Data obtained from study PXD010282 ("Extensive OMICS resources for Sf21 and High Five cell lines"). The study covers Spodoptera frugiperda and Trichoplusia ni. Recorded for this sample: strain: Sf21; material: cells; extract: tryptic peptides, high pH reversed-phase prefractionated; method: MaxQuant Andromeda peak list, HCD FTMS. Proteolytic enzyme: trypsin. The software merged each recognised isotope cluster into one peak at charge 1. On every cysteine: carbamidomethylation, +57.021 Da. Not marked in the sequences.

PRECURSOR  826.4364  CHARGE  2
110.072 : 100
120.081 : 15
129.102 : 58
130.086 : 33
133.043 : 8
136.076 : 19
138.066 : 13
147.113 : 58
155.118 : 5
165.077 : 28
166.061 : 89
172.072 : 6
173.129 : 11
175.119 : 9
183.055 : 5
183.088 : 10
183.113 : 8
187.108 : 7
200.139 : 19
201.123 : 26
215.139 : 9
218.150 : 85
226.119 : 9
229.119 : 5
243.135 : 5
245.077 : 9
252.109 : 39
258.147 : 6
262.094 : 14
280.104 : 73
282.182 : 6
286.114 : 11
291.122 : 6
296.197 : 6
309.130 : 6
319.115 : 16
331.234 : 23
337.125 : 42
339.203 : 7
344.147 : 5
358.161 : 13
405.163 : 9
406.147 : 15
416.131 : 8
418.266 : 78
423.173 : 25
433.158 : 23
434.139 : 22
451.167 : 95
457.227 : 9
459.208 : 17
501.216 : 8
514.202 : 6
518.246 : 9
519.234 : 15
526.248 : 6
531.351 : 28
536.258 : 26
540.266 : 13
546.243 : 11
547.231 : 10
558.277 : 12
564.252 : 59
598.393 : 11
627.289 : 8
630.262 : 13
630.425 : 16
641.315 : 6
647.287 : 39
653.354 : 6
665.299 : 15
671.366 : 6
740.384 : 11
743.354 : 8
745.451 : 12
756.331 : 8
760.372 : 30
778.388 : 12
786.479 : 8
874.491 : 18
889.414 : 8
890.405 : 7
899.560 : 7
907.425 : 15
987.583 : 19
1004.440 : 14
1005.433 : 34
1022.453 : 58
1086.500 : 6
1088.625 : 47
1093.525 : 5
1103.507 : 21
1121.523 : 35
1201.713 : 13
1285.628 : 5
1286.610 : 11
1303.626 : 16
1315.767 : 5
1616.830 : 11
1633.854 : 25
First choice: (fo)-HNGNITLEDVISIAK (confidence 0.90)
Modifications: formylation on the N-terminus
Molecular formula: C71H118N20O25
Calculated mass: 1650.8577 Da
Precursor error: +0.3 ppm
Matched intensity: 79%
Bonds covered: 14 of 14
Precursor neutral mass: 1650.858 Da
Residues whose order the peaks leave open: none
Annotation: [(110.07, "imm. H"), (451.17, "b4"), (166.06, "b1"), (218.15, "y2"), (418.27, "y4"), (280.10, "b2"), (564.25, "b5"), (129.10, "y1-H2O"), (147.11, "y1"), (1022.45, "b9"), (1088.63, "y10"), (337.13, "b3"), (252.11, "a2"), (647.29, "b6-H2O"), (1121.52, "b10"), (1005.43, "b9-NH3"), (130.09, "y1-NH3"), (760.37, "b7-H2O"), (531.35, "y5"), (536.26, "a5"), (201.12, "y2-NH3"), (423.17, "a4"), (433.16, "b4-H2O"), (331.23, "y3"), (434.14, "b4-NH3"), (1103.51, "b10-H2O"), (987.58, "y9"), (200.14, "y2-H2O"), (874.49, "y8"), (459.21, "internal TLED"), (1303.63, "b12-H2O"), (630.43, "y6"), (319.12, "b3-H2O"), (907.43, "b8"), (665.30, "b6"), (262.09, "b2-H2O"), (1004.44, "b9-H2O"), (1201.71, "y11"), (358.16, "internal LED"), (138.07, "a1"), (745.45, "y7"), (778.39, "b7"), (546.24, "b5-H2O"), (286.11, "internal NGN"), (547.23, "b5-NH3"), (245.08, "internal ED"), (457.23, "internal LEDV"), (215.14, "internal IT"), (889.41, "b8-H2O"), (890.41, "b8-NH3"), (172.07, "internal NG"), (309.13, "a3"), (1093.53, "a10"), (344.15, "internal EDV"), (243.14, "internal LE")]